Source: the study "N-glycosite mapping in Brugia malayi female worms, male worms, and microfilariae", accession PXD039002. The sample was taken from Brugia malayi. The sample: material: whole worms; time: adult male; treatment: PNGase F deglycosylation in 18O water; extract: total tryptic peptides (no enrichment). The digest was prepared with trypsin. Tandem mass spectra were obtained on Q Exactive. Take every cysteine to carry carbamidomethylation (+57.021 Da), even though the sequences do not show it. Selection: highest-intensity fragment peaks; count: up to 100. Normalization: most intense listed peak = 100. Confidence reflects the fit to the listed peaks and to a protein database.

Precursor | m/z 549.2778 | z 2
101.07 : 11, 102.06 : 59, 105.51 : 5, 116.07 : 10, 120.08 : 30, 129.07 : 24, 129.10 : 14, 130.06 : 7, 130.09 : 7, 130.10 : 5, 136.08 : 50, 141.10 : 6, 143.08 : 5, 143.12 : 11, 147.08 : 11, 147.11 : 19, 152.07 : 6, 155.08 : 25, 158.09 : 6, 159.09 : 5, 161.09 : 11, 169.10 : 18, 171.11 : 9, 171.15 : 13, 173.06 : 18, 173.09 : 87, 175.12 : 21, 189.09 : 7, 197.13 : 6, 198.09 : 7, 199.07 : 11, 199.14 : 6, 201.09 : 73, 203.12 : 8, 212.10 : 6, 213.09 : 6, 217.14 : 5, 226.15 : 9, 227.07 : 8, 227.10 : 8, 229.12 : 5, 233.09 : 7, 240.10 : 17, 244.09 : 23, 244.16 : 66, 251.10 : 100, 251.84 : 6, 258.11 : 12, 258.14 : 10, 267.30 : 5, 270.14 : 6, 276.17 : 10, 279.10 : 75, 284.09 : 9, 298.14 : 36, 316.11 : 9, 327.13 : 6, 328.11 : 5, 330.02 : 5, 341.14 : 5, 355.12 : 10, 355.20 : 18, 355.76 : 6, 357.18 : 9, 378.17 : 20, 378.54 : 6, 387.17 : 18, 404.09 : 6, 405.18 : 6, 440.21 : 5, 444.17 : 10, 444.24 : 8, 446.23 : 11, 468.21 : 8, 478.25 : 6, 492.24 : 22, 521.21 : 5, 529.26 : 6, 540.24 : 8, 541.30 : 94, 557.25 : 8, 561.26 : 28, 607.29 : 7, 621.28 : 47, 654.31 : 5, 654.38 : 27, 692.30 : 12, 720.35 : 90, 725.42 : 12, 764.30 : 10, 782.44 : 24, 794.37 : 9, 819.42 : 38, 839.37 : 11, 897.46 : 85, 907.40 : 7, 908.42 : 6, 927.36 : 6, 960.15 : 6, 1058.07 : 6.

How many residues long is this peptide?
Peptide length = 11 residues.

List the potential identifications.
  AEN(+0.98)GALPAEPK | confident

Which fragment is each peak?
* 102.06 = immonium E
* 129.10 = y1-H2O
* 130.09 = y1-NH3
* 147.11 = y1
* 173.09 = a2
* 201.09 = b2
* 226.15 = y2-H2O
* 244.09 = int N(+0.98)GA
* 244.16 = y2
* 298.14 = int PAE
* 316.11 = b3
* 355.12 = b4-H2O
* 355.20 = y3-H2O
* 357.18 = int N(+0.98)GAL
* 444.17 = b5
* 444.24 = y4
* 529.26 = a6
* 541.30 = y5
* 557.25 = b6
* 654.31 = b7
* 654.38 = y6
* 725.42 = y7
* 782.44 = y8
* 897.46 = y9

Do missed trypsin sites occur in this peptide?
Zero.

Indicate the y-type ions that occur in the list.
y1, y2, y4, y5, y6, y7, y8 and y9.

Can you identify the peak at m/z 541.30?
Peak at m/z 541.30, assigned y5: the last 5 residues (PAEPK), charge 1+.